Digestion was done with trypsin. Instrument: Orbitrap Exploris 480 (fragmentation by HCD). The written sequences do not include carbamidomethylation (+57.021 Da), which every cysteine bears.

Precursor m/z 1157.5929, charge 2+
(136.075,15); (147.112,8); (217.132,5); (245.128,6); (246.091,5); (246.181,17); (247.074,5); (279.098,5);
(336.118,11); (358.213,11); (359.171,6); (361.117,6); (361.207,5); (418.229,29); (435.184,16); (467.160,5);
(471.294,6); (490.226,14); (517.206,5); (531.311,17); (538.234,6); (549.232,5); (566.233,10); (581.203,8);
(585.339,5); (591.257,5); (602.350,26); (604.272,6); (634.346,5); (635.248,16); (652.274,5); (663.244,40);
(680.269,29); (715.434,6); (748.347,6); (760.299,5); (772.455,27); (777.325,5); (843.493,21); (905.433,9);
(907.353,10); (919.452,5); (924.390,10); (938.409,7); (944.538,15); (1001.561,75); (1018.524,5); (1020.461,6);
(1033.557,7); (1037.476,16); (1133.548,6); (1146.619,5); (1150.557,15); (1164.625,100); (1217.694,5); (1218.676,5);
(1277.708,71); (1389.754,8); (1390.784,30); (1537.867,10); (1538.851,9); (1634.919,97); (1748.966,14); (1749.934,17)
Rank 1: VGYDMNPFLLYGTAGLAIGDVK
How sure: weak, 50%
Not ruled out: VGYDMNPFLLYGTAGLALGDVK [weak, 50%]
These differ only by I and L, which have the same mass.
Precursor neutral mass: 2313.171 Da
Interpreted peaks under the best match: 136.075 (imm. Y); 147.112 (y(1)); 217.132 (internal PF-28); 245.128 (internal PF); 246.091 (internal MN); 246.181 (y(2)); 247.074 (internal DM); 279.098 (internal YD); 336.118 (internal GYD); 358.213 (internal PFL); 359.171 (internal NPF); 361.117 (internal DMN); 361.207 (y(3)); 418.229 (y(4)); 435.184 (b(4)); 467.160 (internal GYDM); 471.294 (internal PFLL); 531.311 (y(5)); 538.234 (a(5)); 566.233 (b(5)); 602.350 (y(6)); 652.274 (a(6)); 663.244 (b(6)-17); 680.269 (b(6)); 715.434 (y(7)); 760.299 (b(7)-17); 772.455 (y(8)); 777.325 (b(7)); 843.493 (y(9)); 924.390 (b(8)); 944.538 (y(10)); 1001.561 (y(11)); 1037.476 (b(9)); 1146.619 (y(12)-18); 1150.557 (b(10)); 1164.625 (y(12)); 1277.708 (y(13)); 1390.784 (y(14)); 1537.867 (y(15)); 1634.919 (y(16)); 1748.966 (y(17))